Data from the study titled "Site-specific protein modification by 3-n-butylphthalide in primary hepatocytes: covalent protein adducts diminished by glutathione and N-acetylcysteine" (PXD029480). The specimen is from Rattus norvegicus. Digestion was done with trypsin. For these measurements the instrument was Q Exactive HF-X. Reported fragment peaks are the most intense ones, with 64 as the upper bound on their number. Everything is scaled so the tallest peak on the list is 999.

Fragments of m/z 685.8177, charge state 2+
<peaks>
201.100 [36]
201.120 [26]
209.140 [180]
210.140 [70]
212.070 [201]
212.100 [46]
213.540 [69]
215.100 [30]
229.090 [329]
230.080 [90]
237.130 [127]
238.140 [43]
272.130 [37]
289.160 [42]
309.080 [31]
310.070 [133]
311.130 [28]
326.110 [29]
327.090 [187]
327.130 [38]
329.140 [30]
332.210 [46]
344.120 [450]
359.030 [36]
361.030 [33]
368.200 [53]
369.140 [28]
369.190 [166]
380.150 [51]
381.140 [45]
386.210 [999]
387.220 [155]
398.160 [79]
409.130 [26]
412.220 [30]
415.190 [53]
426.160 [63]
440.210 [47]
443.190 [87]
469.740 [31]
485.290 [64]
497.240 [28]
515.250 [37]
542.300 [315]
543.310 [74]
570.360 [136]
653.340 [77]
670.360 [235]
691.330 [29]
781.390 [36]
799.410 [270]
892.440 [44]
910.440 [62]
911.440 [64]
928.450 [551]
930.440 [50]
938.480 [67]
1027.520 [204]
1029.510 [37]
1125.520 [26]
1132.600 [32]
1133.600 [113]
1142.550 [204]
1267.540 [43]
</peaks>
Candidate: NNDVEEQGVPNR (confident)
Mods: none; Elemental formula: C54H87N19O23; Precursor error: -1.0 ppm; Intensity explained: 67%
Assignments:
<peaks>
201.100 [36] [a2]
201.120 [26] [?]
209.140 [180] [?]
210.140 [70] [?]
212.070 [201] [b2-NH3]
212.100 [46] [?]
213.540 [69] [?]
215.100 [30] [?]
229.090 [329] [b2]
230.080 [90] [?]
237.130 [127] [?]
238.140 [43] [?]
272.130 [37] [y2-NH3]
289.160 [42] [y2]
309.080 [31] [?]
310.070 [133] [?]
311.130 [28] [?]
326.110 [29] [b3-H2O]
327.090 [187] [b3-NH3]
327.130 [38] [?]
329.140 [30] [?]
332.210 [46] [?]
344.120 [450] [b3]
359.030 [36] [?]
361.030 [33] [?]
368.200 [53] [?]
369.140 [28] [?]
369.190 [166] [y3-NH3]
380.150 [51] [?]
381.140 [45] [?]
386.210 [999] [y3]
387.220 [155] [?]
398.160 [79] [?]
409.130 [26] [?]
412.220 [30] [?]
415.190 [53] [?]
426.160 [63] [b4-NH3]
440.210 [47] [?]
443.190 [87] [b4]
469.740 [31] [?]
485.290 [64] [y4]
497.240 [28] [?]
515.250 [37] [?]
542.300 [315] [y5]
543.310 [74] [?]
570.360 [136] [?]
653.340 [77] [y6-NH3]
670.360 [235] [y6]
691.330 [29] [?]
781.390 [36] [y7-H2O]
799.410 [270] [y7]
892.440 [44] [?]
910.440 [62] [y8-H2O]
911.440 [64] [y8-H2O M+1]
928.450 [551] [y8]
930.440 [50] [?]
938.480 [67] [?]
1027.520 [204] [y9]
1029.510 [37] [?]
1125.520 [26] [y10-NH3]
1132.600 [32] [?]
1133.600 [113] [?]
1142.550 [204] [y10]
1267.540 [43] [?]
</peaks>